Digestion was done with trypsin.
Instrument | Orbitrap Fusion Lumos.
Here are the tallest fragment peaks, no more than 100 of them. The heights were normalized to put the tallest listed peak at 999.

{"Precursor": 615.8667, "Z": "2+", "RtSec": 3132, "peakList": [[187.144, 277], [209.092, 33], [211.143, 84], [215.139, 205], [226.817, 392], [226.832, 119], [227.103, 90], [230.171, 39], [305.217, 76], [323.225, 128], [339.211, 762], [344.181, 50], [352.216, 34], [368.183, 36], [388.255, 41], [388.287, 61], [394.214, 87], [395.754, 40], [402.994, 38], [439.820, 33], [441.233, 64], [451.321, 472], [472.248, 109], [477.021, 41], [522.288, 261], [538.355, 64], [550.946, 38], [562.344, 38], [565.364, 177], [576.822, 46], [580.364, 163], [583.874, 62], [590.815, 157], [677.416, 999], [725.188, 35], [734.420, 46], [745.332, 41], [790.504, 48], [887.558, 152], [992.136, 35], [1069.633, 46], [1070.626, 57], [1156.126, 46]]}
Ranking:
  TIEPLPEK(tmtpro): 99%
PTMs: a TMTpro tag on K8 | Precursor mass error: -0.3 ppm | Matched intensity: 48% | Source protein: Lysine--tRNA ligase (lysS, Q6MKP9) | Protein positions: 151-158 | Residues the ladder does not order: T1-I2
Peak assignments: 187.144: a2+, 209.092: internal-EP-H2O, 211.143: internal-PL, 215.139: b2+, 227.103: internal-EP, 305.217: whole tag, 344.181: b3+, 395.754: y4++, 441.233: b4+, 451.321: y1+, 562.344: y2-H2O+, 580.364: y2+, 677.416: y3+, 790.504: y4+, 887.558: y5+